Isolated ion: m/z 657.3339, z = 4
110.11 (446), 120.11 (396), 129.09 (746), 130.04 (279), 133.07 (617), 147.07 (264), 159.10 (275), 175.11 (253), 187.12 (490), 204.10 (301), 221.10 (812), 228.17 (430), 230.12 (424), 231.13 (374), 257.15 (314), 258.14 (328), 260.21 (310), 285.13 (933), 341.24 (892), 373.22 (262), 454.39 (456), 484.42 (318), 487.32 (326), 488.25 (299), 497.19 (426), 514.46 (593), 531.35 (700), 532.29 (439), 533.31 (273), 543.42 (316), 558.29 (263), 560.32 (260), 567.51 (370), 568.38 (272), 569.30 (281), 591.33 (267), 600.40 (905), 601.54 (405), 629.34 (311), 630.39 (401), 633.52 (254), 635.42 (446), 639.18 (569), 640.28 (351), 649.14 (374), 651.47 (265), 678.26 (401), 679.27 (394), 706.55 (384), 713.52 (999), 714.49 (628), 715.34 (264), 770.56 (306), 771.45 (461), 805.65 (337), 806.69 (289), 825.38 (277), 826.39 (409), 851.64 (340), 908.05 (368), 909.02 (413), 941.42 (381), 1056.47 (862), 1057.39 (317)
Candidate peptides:
* M(+15.99)HPDLSPHLHTEEC(+57.02)NVLINLLK: 98%
Modified residues: oxidation on M1 and carbamidomethylation on C14; Backbone bonds with an ion: 11 of 21; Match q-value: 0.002; Species: Mus musculus; Order taken from the database: M1-H2, P3-D4, L5-H10, T11-E12, E13-N15
Labelled peaks:
ion	m/z
immonium H	110.11
a1	120.11
y1-H2O	129.09
y1	147.07
a2	257.15
y2	260.21
b2	285.13
y3	373.22
y4	487.32
b4	497.19
y14-H2O^3 or y14-NH3^3	560.32
b10^2	591.33
y5	600.40
y5 iso1	601.54
b12^2	706.55
y6	713.52
b15^2	908.05

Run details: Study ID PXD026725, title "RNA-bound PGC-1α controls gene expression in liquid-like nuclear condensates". Source organism: Mus musculus. The protein sample was treated with trypsin for digestion. Low-resolution MS/MS; allow 0.5 m/z on fragment masses.